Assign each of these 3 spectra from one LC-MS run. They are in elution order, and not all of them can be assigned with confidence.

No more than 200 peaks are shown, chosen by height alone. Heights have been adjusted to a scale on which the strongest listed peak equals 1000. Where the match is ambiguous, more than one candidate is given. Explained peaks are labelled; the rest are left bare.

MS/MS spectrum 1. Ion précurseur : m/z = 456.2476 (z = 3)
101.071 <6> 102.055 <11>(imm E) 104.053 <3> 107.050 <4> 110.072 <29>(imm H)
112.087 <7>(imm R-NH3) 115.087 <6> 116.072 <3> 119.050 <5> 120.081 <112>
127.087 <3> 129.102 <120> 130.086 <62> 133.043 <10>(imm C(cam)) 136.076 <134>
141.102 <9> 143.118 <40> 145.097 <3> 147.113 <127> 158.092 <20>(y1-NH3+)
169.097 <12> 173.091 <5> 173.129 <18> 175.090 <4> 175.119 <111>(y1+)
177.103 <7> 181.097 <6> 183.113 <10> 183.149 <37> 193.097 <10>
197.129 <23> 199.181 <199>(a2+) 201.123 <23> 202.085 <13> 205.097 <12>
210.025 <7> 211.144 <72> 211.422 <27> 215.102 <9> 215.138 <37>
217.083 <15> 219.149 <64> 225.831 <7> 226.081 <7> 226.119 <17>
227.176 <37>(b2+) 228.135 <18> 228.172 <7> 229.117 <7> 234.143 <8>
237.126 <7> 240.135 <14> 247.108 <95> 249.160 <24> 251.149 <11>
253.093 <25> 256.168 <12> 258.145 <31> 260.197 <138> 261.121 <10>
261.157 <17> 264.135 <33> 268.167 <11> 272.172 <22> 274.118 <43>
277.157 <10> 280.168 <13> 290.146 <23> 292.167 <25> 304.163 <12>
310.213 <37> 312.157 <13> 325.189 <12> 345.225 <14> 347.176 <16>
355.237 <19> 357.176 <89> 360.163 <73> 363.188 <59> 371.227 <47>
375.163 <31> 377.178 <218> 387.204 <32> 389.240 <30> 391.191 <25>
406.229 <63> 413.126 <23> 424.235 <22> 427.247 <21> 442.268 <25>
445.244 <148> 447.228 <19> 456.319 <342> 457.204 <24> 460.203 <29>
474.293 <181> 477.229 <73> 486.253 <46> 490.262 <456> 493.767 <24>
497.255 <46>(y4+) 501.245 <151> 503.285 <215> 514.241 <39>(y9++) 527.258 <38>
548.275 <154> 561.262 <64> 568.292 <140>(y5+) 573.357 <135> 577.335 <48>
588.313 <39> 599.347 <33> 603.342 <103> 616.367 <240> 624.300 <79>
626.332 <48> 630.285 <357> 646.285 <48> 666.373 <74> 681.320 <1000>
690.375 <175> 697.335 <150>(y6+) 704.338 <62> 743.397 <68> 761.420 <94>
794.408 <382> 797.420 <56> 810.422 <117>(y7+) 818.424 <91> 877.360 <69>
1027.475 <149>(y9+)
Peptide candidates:
1) ILLGC[Carbamidomethyl]IEAHANR	high
Theoretical neutral mass: 1365.7187 Da

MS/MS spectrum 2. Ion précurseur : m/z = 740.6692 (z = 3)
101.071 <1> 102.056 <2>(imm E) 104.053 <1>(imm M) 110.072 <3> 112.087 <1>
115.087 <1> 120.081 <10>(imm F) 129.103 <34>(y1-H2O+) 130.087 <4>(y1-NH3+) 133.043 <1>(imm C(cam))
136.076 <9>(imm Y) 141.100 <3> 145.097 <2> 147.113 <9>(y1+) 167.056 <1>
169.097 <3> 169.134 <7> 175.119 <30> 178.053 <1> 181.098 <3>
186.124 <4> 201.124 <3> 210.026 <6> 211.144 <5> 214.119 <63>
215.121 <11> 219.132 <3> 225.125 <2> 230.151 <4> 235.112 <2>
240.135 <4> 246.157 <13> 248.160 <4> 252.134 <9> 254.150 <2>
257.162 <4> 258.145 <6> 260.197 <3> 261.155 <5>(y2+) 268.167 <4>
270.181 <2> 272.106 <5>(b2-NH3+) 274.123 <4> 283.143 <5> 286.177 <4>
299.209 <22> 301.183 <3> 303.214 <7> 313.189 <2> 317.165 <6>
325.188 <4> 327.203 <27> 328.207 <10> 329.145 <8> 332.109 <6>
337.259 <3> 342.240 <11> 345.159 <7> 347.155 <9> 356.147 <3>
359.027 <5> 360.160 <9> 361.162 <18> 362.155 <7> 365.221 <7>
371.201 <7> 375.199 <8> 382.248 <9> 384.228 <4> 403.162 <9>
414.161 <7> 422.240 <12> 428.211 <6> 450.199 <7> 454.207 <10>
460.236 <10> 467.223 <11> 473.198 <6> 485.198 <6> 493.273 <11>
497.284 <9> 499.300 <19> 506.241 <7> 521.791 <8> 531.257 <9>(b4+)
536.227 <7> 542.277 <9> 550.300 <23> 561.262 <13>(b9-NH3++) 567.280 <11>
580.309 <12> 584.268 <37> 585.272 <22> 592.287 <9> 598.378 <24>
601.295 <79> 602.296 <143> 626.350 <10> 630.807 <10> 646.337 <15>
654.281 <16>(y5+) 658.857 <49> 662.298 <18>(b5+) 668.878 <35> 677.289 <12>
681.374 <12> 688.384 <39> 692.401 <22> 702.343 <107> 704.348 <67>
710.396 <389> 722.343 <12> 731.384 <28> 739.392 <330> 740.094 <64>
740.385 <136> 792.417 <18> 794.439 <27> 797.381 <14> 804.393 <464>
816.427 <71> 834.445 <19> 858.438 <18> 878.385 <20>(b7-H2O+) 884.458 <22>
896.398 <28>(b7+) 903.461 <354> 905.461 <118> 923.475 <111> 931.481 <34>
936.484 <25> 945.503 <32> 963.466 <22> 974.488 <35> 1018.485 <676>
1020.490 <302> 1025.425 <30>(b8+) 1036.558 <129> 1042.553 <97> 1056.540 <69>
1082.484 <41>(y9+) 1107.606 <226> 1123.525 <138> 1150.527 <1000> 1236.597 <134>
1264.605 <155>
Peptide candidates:
1) KC[Carbamidomethyl]LEMFSEIADNKDDYNK	low
Looks chimeric with: KLLTDDEIGAFQK (2+), giving 422.240 y3+, 493.273 y4+, 550.300 y5+, 792.417 y7+, 1123.525 y10+

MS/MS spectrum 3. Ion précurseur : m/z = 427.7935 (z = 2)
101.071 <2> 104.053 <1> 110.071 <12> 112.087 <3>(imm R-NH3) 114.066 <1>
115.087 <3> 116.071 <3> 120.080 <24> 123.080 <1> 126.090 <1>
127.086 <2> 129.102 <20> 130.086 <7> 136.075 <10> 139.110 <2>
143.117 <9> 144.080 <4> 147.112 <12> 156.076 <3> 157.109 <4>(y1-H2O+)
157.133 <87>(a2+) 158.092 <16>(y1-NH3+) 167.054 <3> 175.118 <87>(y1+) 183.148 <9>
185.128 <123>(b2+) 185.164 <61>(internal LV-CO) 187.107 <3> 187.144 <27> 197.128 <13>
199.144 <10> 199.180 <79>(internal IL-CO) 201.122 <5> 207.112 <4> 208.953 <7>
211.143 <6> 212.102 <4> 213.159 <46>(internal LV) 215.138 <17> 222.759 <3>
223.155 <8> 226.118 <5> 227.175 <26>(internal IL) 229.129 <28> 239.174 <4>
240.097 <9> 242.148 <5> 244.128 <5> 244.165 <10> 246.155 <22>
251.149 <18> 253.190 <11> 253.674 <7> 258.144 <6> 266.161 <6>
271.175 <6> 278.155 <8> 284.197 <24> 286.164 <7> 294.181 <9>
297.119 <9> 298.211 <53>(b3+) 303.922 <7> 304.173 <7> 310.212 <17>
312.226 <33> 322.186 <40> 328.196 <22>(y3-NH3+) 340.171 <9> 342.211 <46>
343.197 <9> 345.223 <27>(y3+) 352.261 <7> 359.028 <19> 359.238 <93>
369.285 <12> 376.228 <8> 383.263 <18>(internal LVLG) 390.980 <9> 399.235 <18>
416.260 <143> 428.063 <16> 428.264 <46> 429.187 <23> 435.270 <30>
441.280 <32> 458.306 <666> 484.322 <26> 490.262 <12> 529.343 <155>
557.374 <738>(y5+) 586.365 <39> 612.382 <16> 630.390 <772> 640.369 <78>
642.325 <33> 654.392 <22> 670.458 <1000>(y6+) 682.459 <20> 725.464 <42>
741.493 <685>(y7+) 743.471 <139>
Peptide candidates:
1) LAILVLGR	low
2) LAIVLLGR	very low
Two adjacent residues could be the other way round.

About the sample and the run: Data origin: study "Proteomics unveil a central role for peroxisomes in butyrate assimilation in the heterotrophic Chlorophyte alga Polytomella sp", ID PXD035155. The sample was prepared from Polytomella sp. SAG 198.80. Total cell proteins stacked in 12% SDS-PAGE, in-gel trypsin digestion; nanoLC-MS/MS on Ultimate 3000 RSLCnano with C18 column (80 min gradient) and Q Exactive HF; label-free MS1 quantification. Sample details: strain: SAG 198.80; material: cells; medium: HBP medium with butyrate (1 gC/L); time: exponential growth phase. Proteolysis: trypsin. Instrument | Q Exactive HF.